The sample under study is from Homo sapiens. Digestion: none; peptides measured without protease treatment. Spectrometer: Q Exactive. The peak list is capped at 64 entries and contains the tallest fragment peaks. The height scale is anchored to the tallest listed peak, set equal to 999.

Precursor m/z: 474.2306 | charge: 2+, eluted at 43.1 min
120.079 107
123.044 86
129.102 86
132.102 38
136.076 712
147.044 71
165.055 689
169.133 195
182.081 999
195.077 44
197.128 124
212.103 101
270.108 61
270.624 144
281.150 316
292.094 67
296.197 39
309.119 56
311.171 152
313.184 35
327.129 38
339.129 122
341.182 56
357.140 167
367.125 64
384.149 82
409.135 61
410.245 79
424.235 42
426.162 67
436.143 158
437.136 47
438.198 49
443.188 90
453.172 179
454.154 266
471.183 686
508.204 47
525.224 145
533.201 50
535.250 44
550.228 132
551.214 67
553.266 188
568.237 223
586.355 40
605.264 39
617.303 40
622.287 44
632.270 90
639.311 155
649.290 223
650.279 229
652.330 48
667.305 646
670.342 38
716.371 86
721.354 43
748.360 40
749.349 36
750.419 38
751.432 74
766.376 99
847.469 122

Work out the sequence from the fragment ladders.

For precursor m/z 474.2306 and charge 2+: neutral mass 946.447 Da.

b series, N-terminal residue first, counted from a proton (1.007):
b2 212.103: +211.096 = a gap consistent with N + P
b3 327.129: +115.026 = D
b4 384.149: +57.020 = G
b5 471.183: +87.034 = S
b6 568.237: +97.054 = P
b7 667.305: +99.068 = V
b8 766.376: +99.071 = V
Last b -> MH+ - H2O (whole peptide): 163.07 = Y

The steps fix <gap 211.096>DGSPVVY, where a mass stands for residues that they leave open.

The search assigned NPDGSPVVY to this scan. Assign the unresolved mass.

211.096: NP, 211.096 by calculation
Whole peptide: calculated 946.440 Da, measured 946.447.

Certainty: 0.99
Explained peaks: [(136.08, "imm. Y"), (169.13, "internal PV-CO"), (182.08, "y1"), (195.08, "b2-NH3"), (197.13, "internal PV"), (212.10, "b2"), (270.11, "internal PDG"), (281.15, "y2"), (296.20, "internal PVV"), (309.12, "b3-H2O"), (327.13, "b3"), (341.18, "internal GSPV"), (357.14, "internal PDGS"), (367.13, "b4-NH3"), (384.15, "b4"), (443.19, "a5"), (453.17, "b5-H2O"), (454.15, "b5-NH3"), (471.18, "b5"), (550.23, "b6-H2O"), (551.21, "b6-NH3"), (568.24, "b6"), (639.31, "a7"), (649.29, "b7-H2O"), (650.28, "b7-NH3"), (667.31, "b7"), (748.36, "b8-H2O"), (749.35, "b8-NH3"), (766.38, "b8")]